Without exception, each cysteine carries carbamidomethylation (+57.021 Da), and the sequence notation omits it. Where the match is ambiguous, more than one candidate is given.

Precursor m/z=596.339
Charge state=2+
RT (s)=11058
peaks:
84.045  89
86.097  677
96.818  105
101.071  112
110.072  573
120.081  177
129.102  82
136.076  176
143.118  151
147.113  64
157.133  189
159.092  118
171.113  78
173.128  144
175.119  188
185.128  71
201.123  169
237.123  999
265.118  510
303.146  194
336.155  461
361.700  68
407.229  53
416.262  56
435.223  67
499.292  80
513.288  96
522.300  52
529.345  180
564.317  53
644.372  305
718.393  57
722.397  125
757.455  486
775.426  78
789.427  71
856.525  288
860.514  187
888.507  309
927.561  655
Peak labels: 175.119 -> y1+ +R, 416.262 -> y3+ +LQ, 529.345 -> y4+ +I, 644.372 -> y5+ +D, 757.455 -> y6+ +L, 856.525 -> y7+ +V, 927.561 -> y8+ +A, 265.118 -> b2+ +TY, 336.155 -> b3+ +A, 435.223 -> b4+ +V, 237.123 -> a2+, 407.229 -> a4+, 143.118 -> int. AV-CO, 171.113 -> int. AV, 84.045 -> imm Q-NH3, 86.097 -> imm L/I, 101.071 -> imm Q, 136.076 -> imm Y
Putative peptide: TYAVLDILQR
Confidence: 99%
Alternative assignments: none close
Modified residues: none
Theoretical neutral mass: 1190.6659 Da
Explained intensity: 64%
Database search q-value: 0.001
Precursor neutral mass: 1190.663 Da

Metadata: Sample details: organism: Synechococcus; treatment: uninfected. Proteolysis: trypsin. Mass spectrometer: Q Exactive. Fragmentation method: HCD.